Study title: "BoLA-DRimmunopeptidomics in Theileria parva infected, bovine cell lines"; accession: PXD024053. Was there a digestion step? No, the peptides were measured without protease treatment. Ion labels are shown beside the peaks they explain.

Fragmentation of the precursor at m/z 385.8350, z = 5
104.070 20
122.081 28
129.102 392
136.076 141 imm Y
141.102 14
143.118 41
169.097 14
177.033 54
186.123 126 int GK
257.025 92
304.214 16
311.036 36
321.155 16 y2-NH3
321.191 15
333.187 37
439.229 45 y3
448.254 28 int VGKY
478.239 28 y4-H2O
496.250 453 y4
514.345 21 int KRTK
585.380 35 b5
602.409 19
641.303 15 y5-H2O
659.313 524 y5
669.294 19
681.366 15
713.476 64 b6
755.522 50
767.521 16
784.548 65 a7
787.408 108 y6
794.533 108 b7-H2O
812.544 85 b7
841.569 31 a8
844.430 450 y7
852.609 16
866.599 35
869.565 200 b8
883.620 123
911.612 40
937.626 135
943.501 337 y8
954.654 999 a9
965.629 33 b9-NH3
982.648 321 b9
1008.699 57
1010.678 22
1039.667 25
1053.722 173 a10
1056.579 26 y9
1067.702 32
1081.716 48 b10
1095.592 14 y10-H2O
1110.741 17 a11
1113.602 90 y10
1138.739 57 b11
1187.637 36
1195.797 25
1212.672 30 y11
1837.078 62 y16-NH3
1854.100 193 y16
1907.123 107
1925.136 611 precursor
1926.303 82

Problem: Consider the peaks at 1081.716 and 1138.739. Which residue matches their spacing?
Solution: The spacing comes out at 57.023. That corresponds to glycine (G), residue mass 57.021.

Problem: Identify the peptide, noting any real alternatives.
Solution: AKRTKKVGIVGKYGTRY, firm